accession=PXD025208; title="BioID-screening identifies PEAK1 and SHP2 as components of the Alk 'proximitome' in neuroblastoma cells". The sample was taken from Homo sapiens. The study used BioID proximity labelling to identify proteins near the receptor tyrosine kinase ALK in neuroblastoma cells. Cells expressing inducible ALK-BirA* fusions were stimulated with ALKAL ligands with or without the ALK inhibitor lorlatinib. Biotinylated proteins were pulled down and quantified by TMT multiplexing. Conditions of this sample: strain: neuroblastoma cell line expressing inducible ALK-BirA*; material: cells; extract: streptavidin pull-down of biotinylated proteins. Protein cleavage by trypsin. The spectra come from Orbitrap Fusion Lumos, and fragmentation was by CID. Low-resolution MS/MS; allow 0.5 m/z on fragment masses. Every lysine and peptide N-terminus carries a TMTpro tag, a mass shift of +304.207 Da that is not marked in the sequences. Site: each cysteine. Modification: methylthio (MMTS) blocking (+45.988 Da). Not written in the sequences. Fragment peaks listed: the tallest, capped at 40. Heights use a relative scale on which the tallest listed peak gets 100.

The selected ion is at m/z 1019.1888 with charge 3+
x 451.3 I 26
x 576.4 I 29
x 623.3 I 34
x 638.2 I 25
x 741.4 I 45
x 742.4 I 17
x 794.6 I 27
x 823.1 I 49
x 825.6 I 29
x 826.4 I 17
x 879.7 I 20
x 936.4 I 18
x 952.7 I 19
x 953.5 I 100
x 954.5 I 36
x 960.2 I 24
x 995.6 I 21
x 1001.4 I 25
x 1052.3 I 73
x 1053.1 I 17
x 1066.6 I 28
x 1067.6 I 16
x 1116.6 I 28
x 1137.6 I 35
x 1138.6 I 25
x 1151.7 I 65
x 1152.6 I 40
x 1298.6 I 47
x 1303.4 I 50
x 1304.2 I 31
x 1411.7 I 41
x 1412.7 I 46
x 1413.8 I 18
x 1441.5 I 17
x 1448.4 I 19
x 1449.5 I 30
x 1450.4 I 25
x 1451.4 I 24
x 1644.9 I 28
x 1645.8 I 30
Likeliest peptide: CLAAEDVVFIGPDTHAIQAMGDK [0.99]
Modified residues: only the fixed ones
Monoisotopic mass: 3054.5474 Da
Precursor mass error: -0.9 ppm
Explained intensity: 72%
Bonds covered: 12 of 22
Protein match: Propionyl-CoA carboxylase alpha chain, mitochondrial (PCCA, P05165)
Organism: Homo sapiens
Precursor neutral mass: 3054.545 Da
Stretches of unproven order: C1-A3, A4-V8, P12-H15, G21-D22
Ions assigned:
y1 +K 451.3
y3 +GD 623.3
y5 +AM 825.6
y6 +Q 953.5
y7 +I 1066.6
y8 +A 1137.6
y12²⁺ 794.6
y13 +G 1644.9
y13²⁺ 823.1
y14²⁺ +I 879.7
b3 +CLA 638.2
b8²⁺ 576.4
b9 +F 1298.6
b10 +I 1411.7
b15²⁺ 960.2
b16²⁺ +A 995.6
b19²⁺ +IQA 1151.7
b22²⁺ +MGD 1303.4
y6-NH3 or b6-NH3 936.4
y17²⁺ or b17²⁺ 1052.3
y5 M+1 826.4
y6 M+1 954.5
y7 M+1 1067.6
y8 M+1 1138.6
b10 M+1 1412.7
y13 M+1 1645.8